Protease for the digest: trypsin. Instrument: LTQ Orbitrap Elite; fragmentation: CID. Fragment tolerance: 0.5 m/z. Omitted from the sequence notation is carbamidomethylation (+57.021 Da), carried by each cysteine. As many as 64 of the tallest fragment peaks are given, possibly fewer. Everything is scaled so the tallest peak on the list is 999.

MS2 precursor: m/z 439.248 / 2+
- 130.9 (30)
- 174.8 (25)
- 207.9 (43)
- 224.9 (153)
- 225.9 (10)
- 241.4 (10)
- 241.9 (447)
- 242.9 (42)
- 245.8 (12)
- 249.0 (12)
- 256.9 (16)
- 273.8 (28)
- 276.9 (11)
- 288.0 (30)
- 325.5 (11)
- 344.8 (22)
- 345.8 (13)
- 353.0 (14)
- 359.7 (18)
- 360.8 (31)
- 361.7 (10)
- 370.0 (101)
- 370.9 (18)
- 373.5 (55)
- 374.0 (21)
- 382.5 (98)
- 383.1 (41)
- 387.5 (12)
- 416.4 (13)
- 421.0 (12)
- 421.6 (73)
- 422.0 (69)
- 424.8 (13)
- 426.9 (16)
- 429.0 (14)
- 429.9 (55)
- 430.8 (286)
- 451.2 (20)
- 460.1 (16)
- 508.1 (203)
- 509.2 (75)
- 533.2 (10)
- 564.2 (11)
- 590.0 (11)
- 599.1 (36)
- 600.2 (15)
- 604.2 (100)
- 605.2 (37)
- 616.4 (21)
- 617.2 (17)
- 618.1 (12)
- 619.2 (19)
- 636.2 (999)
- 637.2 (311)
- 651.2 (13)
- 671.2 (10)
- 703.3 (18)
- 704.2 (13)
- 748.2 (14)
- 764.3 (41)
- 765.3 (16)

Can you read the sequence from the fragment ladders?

A neutral mass of 876.481 Da follows from the precursor at m/z 439.248 with charge 2+.

y ladder as read from the C-terminus, with water plus a proton (19.018) as the base:
y1 174.8: +155.8 = R
y2 288.0: +113.2 = L/I
y4 508.1: +220.1 = a gap that may be G + Y (this step gives no order)
y5 636.2: +128.1 = K/Q
y6 764.3: +128.1 = K/Q
Spacing between the final y ion and MH+: 113.2 = L/I

b series (read from the N-terminus; start 1.007, a proton):
b2 241.9: +240.9 = a gap that may be K/Q + L/I (this step gives no order)
b3 370.0: +128.1 = K/Q

Combined: L(K/Q)(K/Q)[gap 220.1]LR. These steps give only the mass of each gap. Mass does not tell L from I, so L stands for either.

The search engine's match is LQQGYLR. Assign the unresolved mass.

The gap of 220.1 is GY, calculated 220.085.
Whole peptide: calculated 876.482 Da, measured 876.481.

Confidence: high, 99%
Assigned peaks:
636.2,y5
241.9,b2
637.2,y5 13C
508.1,y4
224.9,b2-NH3
370.0,b3
382.5,y6++
509.2,y4 13C
764.3,y6
288.0,y2
174.8,y1
370.9,b3 13C
765.3,y6 13C